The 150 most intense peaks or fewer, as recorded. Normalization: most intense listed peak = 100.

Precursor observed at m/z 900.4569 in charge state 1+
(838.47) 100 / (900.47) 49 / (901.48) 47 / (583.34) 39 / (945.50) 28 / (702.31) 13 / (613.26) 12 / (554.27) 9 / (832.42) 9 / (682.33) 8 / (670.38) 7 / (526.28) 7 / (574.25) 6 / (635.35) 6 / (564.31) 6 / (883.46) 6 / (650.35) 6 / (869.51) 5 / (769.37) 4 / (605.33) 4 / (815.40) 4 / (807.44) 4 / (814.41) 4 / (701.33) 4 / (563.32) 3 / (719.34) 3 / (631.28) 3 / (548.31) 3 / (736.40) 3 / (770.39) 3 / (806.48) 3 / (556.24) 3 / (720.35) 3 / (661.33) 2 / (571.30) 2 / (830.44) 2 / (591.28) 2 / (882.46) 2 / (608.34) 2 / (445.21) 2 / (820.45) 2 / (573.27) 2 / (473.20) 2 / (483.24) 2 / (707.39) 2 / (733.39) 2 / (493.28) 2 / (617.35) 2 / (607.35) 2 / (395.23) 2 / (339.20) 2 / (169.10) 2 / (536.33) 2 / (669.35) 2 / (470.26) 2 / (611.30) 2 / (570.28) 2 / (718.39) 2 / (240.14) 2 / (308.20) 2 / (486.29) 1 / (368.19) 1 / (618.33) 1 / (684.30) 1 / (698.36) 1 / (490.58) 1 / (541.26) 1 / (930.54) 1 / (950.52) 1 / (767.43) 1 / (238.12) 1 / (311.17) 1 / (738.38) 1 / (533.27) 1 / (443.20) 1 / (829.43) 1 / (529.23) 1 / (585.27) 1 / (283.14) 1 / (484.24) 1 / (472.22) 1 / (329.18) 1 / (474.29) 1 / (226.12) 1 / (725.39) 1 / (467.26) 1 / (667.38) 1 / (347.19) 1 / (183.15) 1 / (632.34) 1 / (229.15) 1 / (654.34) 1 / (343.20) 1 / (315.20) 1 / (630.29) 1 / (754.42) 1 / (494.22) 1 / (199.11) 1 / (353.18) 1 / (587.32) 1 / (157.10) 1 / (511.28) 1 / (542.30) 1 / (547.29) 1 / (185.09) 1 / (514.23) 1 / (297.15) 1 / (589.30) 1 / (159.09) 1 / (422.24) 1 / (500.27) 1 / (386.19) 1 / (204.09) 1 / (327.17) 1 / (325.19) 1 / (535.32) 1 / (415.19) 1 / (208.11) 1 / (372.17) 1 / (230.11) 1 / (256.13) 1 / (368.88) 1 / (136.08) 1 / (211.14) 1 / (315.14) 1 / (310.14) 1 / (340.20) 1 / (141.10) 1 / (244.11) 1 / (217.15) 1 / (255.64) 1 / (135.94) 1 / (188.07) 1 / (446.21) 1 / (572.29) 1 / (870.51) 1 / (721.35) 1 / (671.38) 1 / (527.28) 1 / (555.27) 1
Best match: APAAGWQSL (0.90)
Modified residues: none
Calculated mass: 899.4501 Da
Precursor error: -0.5 ppm
Explained intensity: 9%
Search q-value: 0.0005
Protein match: Trinucleotide repeat-containing gene 6B protein (TNRC6B, Q9UPQ9)
Residues: 1741-1749
Species: Homo sapiens
Measured neutral mass: 899.450 Da
Fragment annotation: 347.19 [y3], 533.27 [y4], 661.33 [y6], 829.43 [y8], 169.10 [b2], 240.14 [b3], 311.17 [b4], 368.19 [b5], 554.27 [b6], 682.33 [b7], 769.37 [b8], 329.18 [y3-H2O], 573.27 [y5-NH3], 141.10 [a2], 340.20 [a5], 526.28 [a6], 882.46 [prec-H2O], 159.09 [immonium W], 527.28 [a6 13C], 555.27 [b6 13C]

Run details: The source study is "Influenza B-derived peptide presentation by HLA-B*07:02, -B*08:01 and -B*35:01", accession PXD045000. Source species: Homo sapiens. Experimental condition: strain: C1R.B*07:02; material: B-lymphoblastoid cells; genotype: transfected with HLA-B*07:02; treatment: uninfected; extract: HLA class I peptides immunopurified with W6/32 antibody; fraction: pool 7. Take into account that no protease digestion was applied to these peptides. Measurements were performed with Q Exactive as the instrument.